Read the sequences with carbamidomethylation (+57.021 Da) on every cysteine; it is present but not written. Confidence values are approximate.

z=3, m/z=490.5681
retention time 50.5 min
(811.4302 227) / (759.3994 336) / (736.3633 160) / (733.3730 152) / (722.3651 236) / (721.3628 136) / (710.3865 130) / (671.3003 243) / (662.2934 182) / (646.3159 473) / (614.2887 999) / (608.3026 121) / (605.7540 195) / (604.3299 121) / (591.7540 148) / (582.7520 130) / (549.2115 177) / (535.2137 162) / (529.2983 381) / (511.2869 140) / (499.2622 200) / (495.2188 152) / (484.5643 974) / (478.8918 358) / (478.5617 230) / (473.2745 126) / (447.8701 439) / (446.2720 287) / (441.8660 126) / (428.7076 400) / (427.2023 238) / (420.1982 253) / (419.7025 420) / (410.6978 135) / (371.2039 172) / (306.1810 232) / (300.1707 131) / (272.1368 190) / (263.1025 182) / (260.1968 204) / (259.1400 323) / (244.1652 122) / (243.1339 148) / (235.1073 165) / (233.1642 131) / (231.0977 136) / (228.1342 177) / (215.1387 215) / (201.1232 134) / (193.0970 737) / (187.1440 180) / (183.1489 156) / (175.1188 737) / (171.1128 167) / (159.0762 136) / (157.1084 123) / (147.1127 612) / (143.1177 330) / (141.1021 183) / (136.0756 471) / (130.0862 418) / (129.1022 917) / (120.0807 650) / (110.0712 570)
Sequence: RDVAGDASESALLK + a calcium ion in place of two protons (+37.947 Da) (site open)
Confidence: 90%
Protein: Sodium/potassium-transporting ATPase subunit alpha (ATP1A3, F1MR06)
Peak assignments: 614.2887 = b6; 484.5643 = p-H2O+++; 129.1022 = y1-H2O; 147.1127 = y1; 419.7025 = y8-H2O++; 130.0862 = y1-NH3; 428.7076 = y8++; 420.1982 = y8-NH3++; 260.1968 = y2; 499.2622 = b5; 605.7540 = b12++; 272.1368 = b2; 662.2934 = b13++; 187.1440 = y3++; 228.1342 = internal-VAG; 549.2115 = b11++; 371.2039 = b3

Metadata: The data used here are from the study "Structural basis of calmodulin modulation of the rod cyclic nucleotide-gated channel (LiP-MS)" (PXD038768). Biological source: Bos taurus. Protein cleavage by trypsin. Instrument used: Orbitrap Exploris 480. Fragmentation used: HCD.